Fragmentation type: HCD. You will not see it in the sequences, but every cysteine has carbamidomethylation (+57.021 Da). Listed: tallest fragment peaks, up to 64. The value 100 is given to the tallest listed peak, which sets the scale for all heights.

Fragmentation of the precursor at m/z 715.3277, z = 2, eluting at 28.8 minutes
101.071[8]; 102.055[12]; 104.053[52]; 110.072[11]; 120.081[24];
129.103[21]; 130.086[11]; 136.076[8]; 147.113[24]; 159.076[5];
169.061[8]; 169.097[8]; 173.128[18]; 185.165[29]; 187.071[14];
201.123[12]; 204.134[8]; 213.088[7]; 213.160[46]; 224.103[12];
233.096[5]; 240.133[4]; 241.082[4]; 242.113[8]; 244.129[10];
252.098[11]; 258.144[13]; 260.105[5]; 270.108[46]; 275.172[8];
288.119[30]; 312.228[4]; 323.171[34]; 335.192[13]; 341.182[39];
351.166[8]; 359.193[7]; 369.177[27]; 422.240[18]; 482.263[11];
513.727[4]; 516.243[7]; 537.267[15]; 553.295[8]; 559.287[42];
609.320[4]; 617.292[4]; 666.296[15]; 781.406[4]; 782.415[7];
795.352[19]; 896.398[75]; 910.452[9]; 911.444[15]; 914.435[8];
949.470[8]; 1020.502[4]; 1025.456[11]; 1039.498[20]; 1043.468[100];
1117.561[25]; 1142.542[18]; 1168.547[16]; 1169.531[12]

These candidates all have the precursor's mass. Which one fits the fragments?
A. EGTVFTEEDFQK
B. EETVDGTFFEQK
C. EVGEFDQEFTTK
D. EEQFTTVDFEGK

A, sequence EGTVFTEEDFQK.

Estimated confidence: very strong
Peak identities: 147.11 y1; 275.17 y2; 422.24 y3; 537.27 y4; 795.35 y6; 896.40 y7; 1043.47 y8; 1142.54 y9; 187.07 b2; 288.12 b3; 129.10 y1-H2O; 130.09 y1-NH3; 258.14 y2-NH3; 1025.46 y8-H2O; 513.73 y8-NH3²⁺; 169.06 b2-H2O; 270.11 b3-H2O; 369.18 b4-H2O; 516.24 b5-H2O; 617.29 b6-H2O; 102.06 a1; 159.08 a2; 173.13 internal-TV-CO; 201.12 internal-TV; 101.07 imm. Q; 120.08 imm. F